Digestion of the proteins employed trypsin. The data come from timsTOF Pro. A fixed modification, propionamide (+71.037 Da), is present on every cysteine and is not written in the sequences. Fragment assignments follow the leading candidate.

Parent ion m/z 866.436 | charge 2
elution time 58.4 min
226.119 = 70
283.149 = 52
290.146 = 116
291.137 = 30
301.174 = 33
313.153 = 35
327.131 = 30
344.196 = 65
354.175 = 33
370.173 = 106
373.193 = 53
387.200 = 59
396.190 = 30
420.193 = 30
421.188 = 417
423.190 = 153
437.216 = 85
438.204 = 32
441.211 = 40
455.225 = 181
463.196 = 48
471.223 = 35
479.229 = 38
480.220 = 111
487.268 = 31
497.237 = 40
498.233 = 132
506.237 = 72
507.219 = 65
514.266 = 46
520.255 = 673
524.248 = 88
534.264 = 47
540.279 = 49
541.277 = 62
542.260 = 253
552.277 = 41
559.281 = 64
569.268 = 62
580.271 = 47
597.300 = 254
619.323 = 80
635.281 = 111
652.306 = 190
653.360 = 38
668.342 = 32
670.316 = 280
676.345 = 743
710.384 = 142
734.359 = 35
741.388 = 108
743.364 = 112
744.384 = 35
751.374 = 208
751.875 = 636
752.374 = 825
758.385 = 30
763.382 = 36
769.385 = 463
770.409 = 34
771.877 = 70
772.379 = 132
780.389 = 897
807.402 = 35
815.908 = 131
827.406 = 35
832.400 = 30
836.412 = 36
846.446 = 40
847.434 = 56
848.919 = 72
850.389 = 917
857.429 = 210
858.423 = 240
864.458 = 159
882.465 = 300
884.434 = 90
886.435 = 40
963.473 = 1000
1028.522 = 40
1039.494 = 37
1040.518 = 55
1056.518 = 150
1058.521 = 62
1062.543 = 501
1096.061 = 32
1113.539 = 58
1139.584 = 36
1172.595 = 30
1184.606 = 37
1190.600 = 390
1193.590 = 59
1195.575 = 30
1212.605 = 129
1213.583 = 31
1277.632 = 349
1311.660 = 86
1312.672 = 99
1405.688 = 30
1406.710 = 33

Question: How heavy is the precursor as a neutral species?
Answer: The neutral mass is 1730.857 Da, from (m/z − 1.00728) × 2.

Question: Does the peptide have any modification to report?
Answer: No modification to report.

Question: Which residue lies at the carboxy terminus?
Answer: Arginine [R].

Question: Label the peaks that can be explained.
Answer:
ion	m/z
y2	290.146
y3	421.188
y4	520.255
y5	619.323
y6	676.345
y7	850.389
y8	963.473
y9	1062.543
y10	1190.600
y11	1277.632
y12	1405.688
y13++	751.875
y14++	780.389
y15++	815.908
b5	455.225
b6	542.260
b7	670.316
b8	769.385
b9	882.465
b10	1056.518
b11	1113.539
b12	1212.605
b13	1311.660
y10-H2O	1172.595
y13-NH3++	743.364
y14-NH3++	771.877
y15-NH3++	807.402
b5-H2O	437.216
b5-NH3	438.204
b6-H2O	524.248
b7-H2O	652.306
b8-H2O	751.374
b9-H2O	864.458
b10-NH3	1039.494
b12-NH3	1195.575
a6	514.266
a8	741.388
a10	1028.522
a12	1184.606
precursor-H2O++	857.429
internal PQ	226.119
internal PQS	313.153
internal AGPQ	354.175
internal GPQS	370.173
internal PQSQ	441.211
internal PQSQV	540.279
internal PQSQVL	653.360
y13++ iso1	752.374
b13 iso1	1312.672

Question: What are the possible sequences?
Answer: TAGPQSQVLCGVVMDR
Assignment confidence: 0.99
Competing matches: none in contention

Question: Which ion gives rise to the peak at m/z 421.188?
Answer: m/z 421.188: y3, the last 3 residues (MDR), charge 1+.

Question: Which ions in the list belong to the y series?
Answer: y2, y3, y4, y5, y6, y7, y8, y9, y10, y11, y12, y13, y14 and y15.